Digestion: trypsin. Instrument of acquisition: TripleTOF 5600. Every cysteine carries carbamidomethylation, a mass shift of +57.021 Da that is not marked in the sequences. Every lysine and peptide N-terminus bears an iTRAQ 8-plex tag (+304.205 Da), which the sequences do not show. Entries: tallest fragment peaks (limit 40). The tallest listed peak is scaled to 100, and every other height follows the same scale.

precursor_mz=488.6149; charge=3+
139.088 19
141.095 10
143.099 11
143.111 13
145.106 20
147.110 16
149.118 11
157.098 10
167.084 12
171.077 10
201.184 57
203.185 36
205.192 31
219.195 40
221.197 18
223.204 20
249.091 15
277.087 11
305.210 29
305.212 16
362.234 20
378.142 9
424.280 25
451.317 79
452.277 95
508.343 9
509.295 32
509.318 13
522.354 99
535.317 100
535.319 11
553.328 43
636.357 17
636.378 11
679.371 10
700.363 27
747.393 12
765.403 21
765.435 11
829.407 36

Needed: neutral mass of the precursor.
It is 1462.823 Da, since (m/z − 1.00728) × 3 gives that value.

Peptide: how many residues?
A total of 7 residues.

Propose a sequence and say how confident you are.
FTM[+15.9949]ELAK, probability 0.99

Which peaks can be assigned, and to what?
451.317 = y1, 522.354 = y2, 452.277 = b1, 553.328 = b2, 700.363 = b3, 829.407 = b4, 535.319 = b2-H2O, 765.403 = b4-CH4SO, 305.212 = whole tag

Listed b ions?
b1, b2, b3 and b4.